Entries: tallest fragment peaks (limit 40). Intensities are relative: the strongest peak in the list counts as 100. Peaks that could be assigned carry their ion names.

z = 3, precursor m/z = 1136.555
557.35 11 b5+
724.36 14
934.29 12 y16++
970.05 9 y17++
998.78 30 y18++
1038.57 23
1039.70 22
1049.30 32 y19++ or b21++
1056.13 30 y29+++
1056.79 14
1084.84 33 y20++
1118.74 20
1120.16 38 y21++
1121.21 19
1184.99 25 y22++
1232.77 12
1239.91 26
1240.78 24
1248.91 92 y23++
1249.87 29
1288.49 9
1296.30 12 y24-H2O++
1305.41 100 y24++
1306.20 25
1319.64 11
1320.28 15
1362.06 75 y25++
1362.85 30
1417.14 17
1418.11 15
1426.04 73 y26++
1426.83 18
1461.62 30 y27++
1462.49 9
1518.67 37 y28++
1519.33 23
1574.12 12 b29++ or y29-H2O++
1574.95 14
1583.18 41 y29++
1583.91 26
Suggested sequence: NQENAELIQEAATGAGSVEAIYNTLERC[Carbamidomethyl]IDK
ID confidence: probable
Could also be: -
Modified residues: carbamidomethylation on C28
Elemental formula: C142H231N41O54S
Share of listed intensity explained: 62%
Bonds covered: 13 of 30
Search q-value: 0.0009
Neutral mass: 3406.643 Da

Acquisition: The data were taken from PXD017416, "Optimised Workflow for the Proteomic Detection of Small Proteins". Sample from Bacillus subtilis subsp. subtilis str. 168. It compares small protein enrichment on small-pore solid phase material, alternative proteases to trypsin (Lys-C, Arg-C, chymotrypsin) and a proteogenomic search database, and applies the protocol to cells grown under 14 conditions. Sample conditions: strain: 168 trp+; material: cells (intracellular proteins); extract: Lys-C digest; method: LTQ Orbitrap Elite, CID. Protease: trypsin. Fragmentation technique: CID. Low-resolution MS/MS; allow 0.5 m/z on fragment masses.